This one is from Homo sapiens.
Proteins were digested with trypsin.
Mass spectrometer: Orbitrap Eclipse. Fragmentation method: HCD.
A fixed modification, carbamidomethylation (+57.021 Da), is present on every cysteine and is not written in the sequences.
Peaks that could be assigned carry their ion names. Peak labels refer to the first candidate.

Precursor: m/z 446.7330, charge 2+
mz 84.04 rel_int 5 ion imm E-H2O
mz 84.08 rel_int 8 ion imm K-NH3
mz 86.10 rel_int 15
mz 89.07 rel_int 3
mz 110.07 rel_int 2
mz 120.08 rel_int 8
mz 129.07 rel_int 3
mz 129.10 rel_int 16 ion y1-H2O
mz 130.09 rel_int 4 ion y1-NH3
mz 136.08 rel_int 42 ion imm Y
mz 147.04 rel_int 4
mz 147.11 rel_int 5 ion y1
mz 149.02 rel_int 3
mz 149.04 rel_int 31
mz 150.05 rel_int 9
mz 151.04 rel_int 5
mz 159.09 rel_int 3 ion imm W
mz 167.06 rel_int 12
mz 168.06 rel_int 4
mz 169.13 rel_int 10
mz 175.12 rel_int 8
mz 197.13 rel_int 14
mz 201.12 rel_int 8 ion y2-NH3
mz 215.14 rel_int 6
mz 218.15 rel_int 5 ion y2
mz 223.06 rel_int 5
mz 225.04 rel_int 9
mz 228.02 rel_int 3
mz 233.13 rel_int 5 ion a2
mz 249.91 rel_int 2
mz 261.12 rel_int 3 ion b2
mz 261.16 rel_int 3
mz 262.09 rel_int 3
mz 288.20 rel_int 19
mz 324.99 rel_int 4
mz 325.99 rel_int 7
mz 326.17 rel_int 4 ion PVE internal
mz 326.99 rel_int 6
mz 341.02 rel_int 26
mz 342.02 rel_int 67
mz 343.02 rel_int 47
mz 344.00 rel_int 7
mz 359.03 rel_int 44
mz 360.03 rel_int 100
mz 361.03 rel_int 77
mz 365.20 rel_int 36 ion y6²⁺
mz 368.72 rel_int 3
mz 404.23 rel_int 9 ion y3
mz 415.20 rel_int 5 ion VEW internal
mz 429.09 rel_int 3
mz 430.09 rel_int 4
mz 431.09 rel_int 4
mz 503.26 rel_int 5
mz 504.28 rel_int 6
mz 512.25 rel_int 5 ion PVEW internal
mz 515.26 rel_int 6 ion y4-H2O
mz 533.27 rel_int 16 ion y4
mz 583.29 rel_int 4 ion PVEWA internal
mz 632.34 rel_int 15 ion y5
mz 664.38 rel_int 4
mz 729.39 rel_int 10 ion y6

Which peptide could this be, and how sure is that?
1. YPVEWAK: very strong

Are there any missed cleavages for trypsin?
None were missed.

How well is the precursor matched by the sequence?
Theory gives m/z 446.7318; the error is then +2.7 ppm.

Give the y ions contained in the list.
y1, y2, y3, y4, y5 and y6.

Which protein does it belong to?
Zinc finger C2HC domain-containing protein 1A (ZC2HC1A, Q96GY0), residues 307 to 313.